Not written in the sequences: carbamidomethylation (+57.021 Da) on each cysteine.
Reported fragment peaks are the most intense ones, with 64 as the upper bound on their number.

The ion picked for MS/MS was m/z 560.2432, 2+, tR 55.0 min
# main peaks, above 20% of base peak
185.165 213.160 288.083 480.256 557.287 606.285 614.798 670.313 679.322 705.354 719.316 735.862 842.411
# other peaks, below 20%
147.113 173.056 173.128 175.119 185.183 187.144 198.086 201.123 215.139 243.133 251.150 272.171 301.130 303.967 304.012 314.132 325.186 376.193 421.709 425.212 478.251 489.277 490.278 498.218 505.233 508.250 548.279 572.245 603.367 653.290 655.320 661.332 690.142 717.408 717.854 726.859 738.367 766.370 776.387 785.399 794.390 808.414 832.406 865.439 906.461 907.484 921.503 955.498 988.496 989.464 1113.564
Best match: DGDLFM[Oxidation]SYR 90%
PTMs: oxidation on M6
Molecular formula: C48H70N12O17S
Calculated mass: 1118.4703 Da
Matched intensity: 11%
Bond coverage: 6 of 8
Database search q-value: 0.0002
Assigned peaks: [(288.083, "b3"), (719.316, "y5"), (655.320, "y5-CH4SO"), (572.245, "y4"), (175.119, "y1"), (425.212, "y3"), (173.056, "b2"), (832.406, "y6"), (508.250, "y4-CH4SO")]

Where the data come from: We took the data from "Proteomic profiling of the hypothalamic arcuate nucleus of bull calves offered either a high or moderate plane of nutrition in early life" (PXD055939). Origin (species): Bos taurus. Conditions of this sample: material: hypothalamic arcuate nucleus. Enzyme: trypsin. Which instrument and fragmentation? Q Exactive HF and HCD.